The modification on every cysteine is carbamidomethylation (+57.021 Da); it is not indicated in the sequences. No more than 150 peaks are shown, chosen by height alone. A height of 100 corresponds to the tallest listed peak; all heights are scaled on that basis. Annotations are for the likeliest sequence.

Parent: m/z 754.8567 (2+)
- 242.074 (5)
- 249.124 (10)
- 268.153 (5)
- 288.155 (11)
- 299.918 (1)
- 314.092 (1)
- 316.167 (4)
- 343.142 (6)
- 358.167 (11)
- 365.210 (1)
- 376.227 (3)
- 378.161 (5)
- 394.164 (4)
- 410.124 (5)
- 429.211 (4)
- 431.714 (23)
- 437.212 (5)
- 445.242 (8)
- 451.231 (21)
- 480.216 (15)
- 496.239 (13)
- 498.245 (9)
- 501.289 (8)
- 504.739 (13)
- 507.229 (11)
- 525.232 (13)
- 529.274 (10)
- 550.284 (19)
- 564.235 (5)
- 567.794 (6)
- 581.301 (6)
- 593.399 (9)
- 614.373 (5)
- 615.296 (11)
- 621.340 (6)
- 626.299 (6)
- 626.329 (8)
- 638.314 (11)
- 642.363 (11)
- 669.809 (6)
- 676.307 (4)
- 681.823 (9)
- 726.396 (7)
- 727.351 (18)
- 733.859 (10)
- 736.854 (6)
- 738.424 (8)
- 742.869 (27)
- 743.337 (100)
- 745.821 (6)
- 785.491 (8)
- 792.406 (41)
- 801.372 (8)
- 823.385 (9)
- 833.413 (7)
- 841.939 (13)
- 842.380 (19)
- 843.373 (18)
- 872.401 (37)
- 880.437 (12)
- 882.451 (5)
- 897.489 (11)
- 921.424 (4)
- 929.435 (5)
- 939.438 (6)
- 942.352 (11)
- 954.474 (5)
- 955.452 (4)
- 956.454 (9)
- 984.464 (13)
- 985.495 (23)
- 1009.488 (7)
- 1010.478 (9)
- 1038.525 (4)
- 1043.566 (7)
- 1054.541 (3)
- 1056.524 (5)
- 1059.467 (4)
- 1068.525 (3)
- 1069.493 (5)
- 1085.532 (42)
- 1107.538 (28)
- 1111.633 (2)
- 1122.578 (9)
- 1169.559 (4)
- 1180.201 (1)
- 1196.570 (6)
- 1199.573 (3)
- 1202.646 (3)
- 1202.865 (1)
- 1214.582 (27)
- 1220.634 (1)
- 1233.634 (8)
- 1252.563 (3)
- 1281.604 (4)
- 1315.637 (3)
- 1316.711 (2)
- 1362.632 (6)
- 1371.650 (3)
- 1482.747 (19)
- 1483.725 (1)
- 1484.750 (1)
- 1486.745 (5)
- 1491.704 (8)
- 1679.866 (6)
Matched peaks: y3 = 451.231 | b4-H2O = 507.229 | b4 = 525.232 | b5 = 638.314 | y5 = 743.337 | y7 = 984.464 | y8 = 1085.532 | y9-H2O = 1196.570 | y9 = 1214.582
Best match: FFETLQEYFER
Match confidence: secure
Modifications: none
Elemental formula: C72H97N15O21
Calculated monoisotopic mass: 1507.6983 Da
Matched intensity: 24%
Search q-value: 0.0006
Protein match: Apolipoprotein B-100 (APOB, P04114)
Location: 2073-2083
Observed mass: 1507.699 Da
Specificity: one end was not made by the enzyme

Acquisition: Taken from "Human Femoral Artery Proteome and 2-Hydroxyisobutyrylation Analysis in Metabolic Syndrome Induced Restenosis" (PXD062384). Sample: Homo sapiens. The digesting enzyme was trypsin. The mass spectrometer was timsTOF Pro. Multiply charged fragments may be listed at their singly charged m/z, since the data were charge-deconvoluted.